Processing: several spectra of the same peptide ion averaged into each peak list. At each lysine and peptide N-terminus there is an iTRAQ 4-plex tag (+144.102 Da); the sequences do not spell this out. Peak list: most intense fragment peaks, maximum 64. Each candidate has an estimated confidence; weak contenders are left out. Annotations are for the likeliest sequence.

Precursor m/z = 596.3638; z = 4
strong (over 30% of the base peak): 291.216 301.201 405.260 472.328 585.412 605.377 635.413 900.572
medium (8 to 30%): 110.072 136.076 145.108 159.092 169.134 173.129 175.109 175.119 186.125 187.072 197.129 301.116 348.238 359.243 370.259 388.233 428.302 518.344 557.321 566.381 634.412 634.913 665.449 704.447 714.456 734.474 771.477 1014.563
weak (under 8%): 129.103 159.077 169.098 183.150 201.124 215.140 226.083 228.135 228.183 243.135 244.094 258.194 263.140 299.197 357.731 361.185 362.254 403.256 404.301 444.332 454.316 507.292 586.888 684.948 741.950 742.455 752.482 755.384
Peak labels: {"145.108": "cleaved tag", "159.077": "int EG-CO", "169.134": "int VP-CO", "173.129": "int SI-CO", "187.072": "int EG", "197.129": "int VP", "201.124": "int SI", "215.140": "int TI", "226.083": "int EN-H2O", "228.135": "int IN", "243.135": "int LE", "244.094": "int EN", "258.194": "b1", "291.216": "y1", "301.116": "int GEN", "359.243": "b2", "370.259": "int PK", "388.233": "y2-NH3", "405.260": "y2", "444.332": "a3", "454.316": "b3-H2O", "472.328": "b3", "518.344": "y3", "566.381": "int VPKP", "585.412": "b4", "586.888": "y8++", "605.377": "y4", "635.413": "y9++", "665.449": "int PKPVV", "684.948": "y10++", "704.447": "y5", "714.456": "b5", "741.950": "b11++", "742.455": "b11++ 13C", "752.482": "int PKPVVS", "771.477": "b6", "900.572": "y7", "1014.563": "b8"}
ID: ITILEGENVPKPVVSINK
Posterior probability: 99%
Other candidates: n/a
Mods: only the fixed ones
Formula: C100[13C]9H188N25[15N]3O30
Intensity explained: 68%

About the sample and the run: Sample: Plasmodium falciparum. Fragmentation: HCD.